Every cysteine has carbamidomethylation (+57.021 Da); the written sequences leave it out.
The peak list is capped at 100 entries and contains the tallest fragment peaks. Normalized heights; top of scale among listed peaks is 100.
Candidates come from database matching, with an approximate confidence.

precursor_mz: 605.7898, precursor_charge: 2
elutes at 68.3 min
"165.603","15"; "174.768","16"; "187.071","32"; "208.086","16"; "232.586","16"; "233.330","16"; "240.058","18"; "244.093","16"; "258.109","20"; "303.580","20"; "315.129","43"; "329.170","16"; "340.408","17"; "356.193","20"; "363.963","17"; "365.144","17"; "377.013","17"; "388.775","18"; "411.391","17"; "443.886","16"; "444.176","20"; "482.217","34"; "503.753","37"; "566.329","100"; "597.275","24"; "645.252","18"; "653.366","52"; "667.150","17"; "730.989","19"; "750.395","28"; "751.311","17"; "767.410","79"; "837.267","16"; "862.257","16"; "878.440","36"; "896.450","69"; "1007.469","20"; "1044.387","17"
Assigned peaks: 187.07 b2, 244.09 internal DQ, 258.11 internal QE, 315.13 b3, 356.19 y3, 444.18 b4, 503.75 y9-H2O(2+), 566.33 y5, 597.28 precursor-NH3(2+), 645.25 b6, 653.37 y6, 767.41 y7, 878.44 y8-H2O, 896.45 y8, 1007.47 y9-NH3
Assignment: ADQENSPLHTV
Assignment confidence: 0.99
Monoisotopic mass: 1209.5626 Da; Explained intensity: 58%; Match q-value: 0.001; Protein match: Cytochrome c oxidase subunit 12, mitochondrial (COX12, Q01519); Measured neutral mass: 1209.565 Da; Order not fixed by the main ion series: A1-D2, P7-L8, H9-V11

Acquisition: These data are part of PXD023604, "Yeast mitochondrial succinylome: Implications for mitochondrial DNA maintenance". The sample comes from Saccharomyces cerevisiae. Sample conditions: material: mitochondria (mitoplasts); genotype: wild type; extract: anti-succinyllysine enrichment. Proteins were digested with trypsin. Acquired on LTQ Orbitrap Elite with HCD.